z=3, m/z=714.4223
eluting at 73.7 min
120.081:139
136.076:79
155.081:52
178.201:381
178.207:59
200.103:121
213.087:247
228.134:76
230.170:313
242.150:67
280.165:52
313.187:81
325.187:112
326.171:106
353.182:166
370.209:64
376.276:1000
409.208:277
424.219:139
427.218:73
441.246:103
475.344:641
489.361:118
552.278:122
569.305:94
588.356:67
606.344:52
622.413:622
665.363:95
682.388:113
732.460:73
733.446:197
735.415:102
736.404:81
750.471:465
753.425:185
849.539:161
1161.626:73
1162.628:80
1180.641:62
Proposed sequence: QAGLAQIAPDLTLVQFVK[+229.1629]
Reliability: 99%
Molecular formula: C96[13C]4H166N23[15N]O27 | Intensity explained: 82% | Organism: Mus musculus | Residues whose order the peaks leave open: Q1-A2, G3-L4, P9-L13
Fragment assignments:
376.276,y1
475.344,y2
622.413,y3
750.471,y4
230.170,cleaved tag
213.087,internal PD
733.446,y4-NH3
753.425,b8
353.182,b4-NH3
849.539,y5
424.219,b5-NH3
120.081,imm. F
552.278,b6-NH3
200.103,b2
682.388,b7
326.171,internal PDL
441.246,b5
735.415,b8-H2O
665.363,b7-NH3
569.305,b6
313.187,internal LAQ
736.404,b8-NH3
1162.628,b12-H2O isotope
228.134,internal VQ
427.218,internal PDLT
732.460,y4-H2O
1161.626,b12-H2O
242.150,internal QI
370.209,b4

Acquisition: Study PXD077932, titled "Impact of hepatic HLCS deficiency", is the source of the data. Organism: Mus musculus. Experimental condition: run type: fraction series; material: liver; genotype: Hlcs floxed; time: 24 h fasted; tmt mix: eGFP-injected control and iCre-injected Hlcs liver knockout; fraction: 7. The sample was digested using trypsin. Acquisition details: instrument Orbitrap Fusion Lumos, fragmentation HCD.